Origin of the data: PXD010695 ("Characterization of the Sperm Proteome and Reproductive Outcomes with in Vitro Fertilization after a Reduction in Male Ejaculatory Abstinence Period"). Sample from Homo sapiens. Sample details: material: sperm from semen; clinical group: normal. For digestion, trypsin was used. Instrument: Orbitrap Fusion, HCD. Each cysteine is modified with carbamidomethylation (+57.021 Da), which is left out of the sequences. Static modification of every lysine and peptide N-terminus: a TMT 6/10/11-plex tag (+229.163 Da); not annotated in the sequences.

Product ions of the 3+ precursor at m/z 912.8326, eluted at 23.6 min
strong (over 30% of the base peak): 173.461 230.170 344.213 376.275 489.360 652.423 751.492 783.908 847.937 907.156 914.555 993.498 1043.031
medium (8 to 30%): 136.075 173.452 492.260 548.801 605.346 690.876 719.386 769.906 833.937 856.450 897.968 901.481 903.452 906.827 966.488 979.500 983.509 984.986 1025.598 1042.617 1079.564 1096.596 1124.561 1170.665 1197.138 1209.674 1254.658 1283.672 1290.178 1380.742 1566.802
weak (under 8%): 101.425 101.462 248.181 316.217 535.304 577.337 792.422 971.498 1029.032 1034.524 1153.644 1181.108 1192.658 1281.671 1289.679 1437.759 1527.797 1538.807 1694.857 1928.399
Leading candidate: NPQREEIIGNGEQQYVYLK
P(correct): 99%
PTMs: only the fixed ones
Formula: C116[13C]8H196N30[15N]2O37
Cleavages seen: 13 of 18
Protein match: Endoribonuclease LACTB2 (LACTB2, Q53H82)
Residues: 107-125
Protein's organism: Homo sapiens
Peaks accounted for: 136.075 = Y immonium, 230.170 = tag ion, 316.217 = a1+, 344.213 = b1+, 376.275 = y1+, 489.360 = y2+, 492.260 = b6++, 548.801 = b7++, 605.346 = b8++, 652.423 = y3+, 690.876 = b10++, 719.386 = b11++, 751.492 = y4+, 783.908 = b12++, 847.937 = b13++, 903.452 = b14-NH3++, 906.827 = precursor-H2O+++, 907.156 = precursor-NH3+++, 914.555 = y5+, 966.488 = b6-NH3+, 983.509 = b6+, 984.986 = b15-NH3++, 993.498 = b15++, 1034.524 = b16-NH3++, 1042.617 = y6+, 1043.031 = b16++, 1079.564 = b7-NH3+, 1096.596 = b7+, 1124.561 = b17++, 1153.644 = y7-NH3+, 1170.665 = y7+, 1181.108 = b18++, 1192.658 = b8-NH3+, 1197.138 = y18++, 1209.674 = b8+, 1380.742 = b10+, 1437.759 = b11+, 1527.797 = y11+, 1538.807 = a12+, 1566.802 = b12+, 1694.857 = b13+